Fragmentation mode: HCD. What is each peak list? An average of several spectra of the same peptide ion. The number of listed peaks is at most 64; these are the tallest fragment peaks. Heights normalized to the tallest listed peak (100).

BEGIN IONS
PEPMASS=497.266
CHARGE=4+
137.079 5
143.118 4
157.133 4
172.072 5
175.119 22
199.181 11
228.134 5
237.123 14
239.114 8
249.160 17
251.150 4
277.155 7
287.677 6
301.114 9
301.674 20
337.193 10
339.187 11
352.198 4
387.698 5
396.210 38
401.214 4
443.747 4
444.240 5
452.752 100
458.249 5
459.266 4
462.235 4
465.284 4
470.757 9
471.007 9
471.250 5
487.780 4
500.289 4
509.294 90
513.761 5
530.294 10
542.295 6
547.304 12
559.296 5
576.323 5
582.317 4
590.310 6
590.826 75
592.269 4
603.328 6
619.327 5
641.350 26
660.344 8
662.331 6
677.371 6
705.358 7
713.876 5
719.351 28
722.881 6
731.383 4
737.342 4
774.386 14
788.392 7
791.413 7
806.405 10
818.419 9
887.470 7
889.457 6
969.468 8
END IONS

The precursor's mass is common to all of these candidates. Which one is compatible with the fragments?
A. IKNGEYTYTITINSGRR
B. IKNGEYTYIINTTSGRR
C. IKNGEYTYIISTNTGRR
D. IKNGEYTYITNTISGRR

IKNGEYTYIINTTSGRR (B). b and y ions with a match: 9 for A, 15 for B, 13 for C and 10 for D.

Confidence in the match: very strong
Fragment annotation: 172.07 internal NG | 175.12 y1 | 228.13 internal IN | 249.16 internal YI-CO | 277.16 internal YI | 301.11 internal NGE | 339.19 y6++ | 387.70 y7-NH3++ | 396.21 y7++ | 443.75 y8-H2O++ | 444.24 y8-NH3++ | 452.75 y8++ | 458.25 y4-NH3 | 500.29 y9-H2O++ | 509.29 y9++ | 542.30 b5 | 559.30 y5-NH3 | 576.32 y5 | 582.32 y10-NH3++ | 590.83 y10++ | 641.35 y11++ | 660.34 y6-NH3 | 677.37 y6 | 705.36 b6 | 713.88 y12-H2O++ | 722.88 y12++ | 774.39 y7-NH3 | 788.39 b7-H2O | 791.41 y7 | 806.41 b7 | 887.47 y8-NH3 | 969.47 b8